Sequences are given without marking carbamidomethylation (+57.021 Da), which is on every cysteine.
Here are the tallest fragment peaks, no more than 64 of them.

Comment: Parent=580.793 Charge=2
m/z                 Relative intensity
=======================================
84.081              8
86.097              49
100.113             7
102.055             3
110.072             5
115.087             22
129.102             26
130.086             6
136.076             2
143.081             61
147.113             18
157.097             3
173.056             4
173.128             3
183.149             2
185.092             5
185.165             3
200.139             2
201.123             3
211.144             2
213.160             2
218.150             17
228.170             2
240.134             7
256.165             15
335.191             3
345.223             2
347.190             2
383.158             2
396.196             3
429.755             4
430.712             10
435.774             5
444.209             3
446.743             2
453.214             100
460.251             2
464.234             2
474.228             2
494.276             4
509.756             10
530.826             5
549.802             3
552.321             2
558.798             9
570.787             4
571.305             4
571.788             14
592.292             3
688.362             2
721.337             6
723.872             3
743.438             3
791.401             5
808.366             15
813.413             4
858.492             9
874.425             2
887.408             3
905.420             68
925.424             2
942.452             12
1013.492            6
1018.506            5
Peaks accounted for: 147.11: y1, 335.19: y3, 464.23: y4, 592.29: y5, 721.34: y6, 808.37: y7, 905.42: y8, 453.21: y8++, 1018.51: y9, 509.76: y9++, 143.08: b1, 256.17: b2, 129.10: y1-H2O, 130.09: y1-NH3, 887.41: y8-H2O, 444.21: y8-H2O++, 115.09: a1, 228.17: a2, 571.79: p-H2O++, 157.10: int. PS-CO, 183.15: int. LP-CO, 185.09: int. PS, 211.14: int. LP, 84.08: immonium K-NH3, 86.10: immonium L/I, 102.06: immonium E
Suggested sequence: (carb)-VLPSEQESTK
Match confidence: 99%
PTMs: carbamylation on the N-terminus | Cleavages seen: 8 of 9 | Organism: Homo sapiens | Precursor neutral mass: 1159.571 Da | Stretches of unproven order: S8-T9

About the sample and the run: The biological material was derived from Homo sapiens. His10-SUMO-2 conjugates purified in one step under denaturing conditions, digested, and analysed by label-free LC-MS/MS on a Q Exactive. Sample details: strain: U2OS; treatment: untreated; time: 0 h; extract: His10-SUMO-2 conjugate purification (denaturing). Proteins were cut into peptides with trypsin. Precursor fragmentation: HCD.